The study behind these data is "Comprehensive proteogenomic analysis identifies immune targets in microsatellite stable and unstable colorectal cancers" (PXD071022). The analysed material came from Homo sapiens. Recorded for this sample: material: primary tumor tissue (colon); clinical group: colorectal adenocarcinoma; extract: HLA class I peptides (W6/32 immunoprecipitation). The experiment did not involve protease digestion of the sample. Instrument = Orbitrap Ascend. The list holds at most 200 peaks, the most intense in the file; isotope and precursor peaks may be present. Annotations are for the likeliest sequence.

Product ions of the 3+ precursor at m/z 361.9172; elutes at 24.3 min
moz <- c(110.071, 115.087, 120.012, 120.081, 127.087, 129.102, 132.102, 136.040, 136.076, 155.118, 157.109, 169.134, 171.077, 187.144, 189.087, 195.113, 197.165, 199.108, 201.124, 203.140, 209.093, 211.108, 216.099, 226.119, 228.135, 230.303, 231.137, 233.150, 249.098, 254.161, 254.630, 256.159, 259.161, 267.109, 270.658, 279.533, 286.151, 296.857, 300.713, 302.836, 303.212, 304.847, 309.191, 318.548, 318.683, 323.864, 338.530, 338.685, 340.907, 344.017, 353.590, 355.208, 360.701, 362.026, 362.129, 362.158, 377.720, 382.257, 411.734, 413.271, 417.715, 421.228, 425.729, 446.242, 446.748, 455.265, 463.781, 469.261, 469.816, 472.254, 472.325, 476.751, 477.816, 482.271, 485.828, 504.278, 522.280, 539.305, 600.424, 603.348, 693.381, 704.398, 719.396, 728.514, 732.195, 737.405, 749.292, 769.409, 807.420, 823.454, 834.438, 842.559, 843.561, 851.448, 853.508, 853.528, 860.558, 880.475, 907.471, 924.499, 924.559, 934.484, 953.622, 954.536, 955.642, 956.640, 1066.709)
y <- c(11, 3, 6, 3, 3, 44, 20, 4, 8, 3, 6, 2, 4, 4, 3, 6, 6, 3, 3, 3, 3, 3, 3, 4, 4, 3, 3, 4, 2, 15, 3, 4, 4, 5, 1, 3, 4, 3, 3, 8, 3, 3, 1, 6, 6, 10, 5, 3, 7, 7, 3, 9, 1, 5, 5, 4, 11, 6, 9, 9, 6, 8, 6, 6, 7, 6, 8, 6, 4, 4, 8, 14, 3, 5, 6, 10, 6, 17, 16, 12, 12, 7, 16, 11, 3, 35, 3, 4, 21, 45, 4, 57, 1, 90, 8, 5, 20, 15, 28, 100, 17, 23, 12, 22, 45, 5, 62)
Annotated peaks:
  132.102 y1
  203.140 y2
  472.325 y4
  600.424 y5
  300.713 y5++
  728.514 y6
  842.559 y7
  955.642 y8
  413.271 y7-NH3++
  469.816 y8-NH3++
  843.561 y7 13C
  956.640 y8 13C
Rank 1: KINKKRIAL
Posterior probability: 99%
Next best: nothing close
Mods: none | Chemical formula: C49H94N16O11 | Monoisotopic mass: 1082.7288 Da | Error: +0.9 ppm | Explained intensity: 16% | Cleavages seen: 7 of 8 | Protein match: Large ribosomal subunit protein uL30 (RPL7, P18124) | Location: 161-169 | Taxon: Homo sapiens | Neutral mass: 1082.730 Da | Stretches of unproven order: R6-I7
Probable co-eluting peptide: RPKTVRDTL, 3+, precursor 362.55. Ions: y2 233.150, b2 254.161, b3 382.257, y4 504.278, y5 603.348, y6 704.398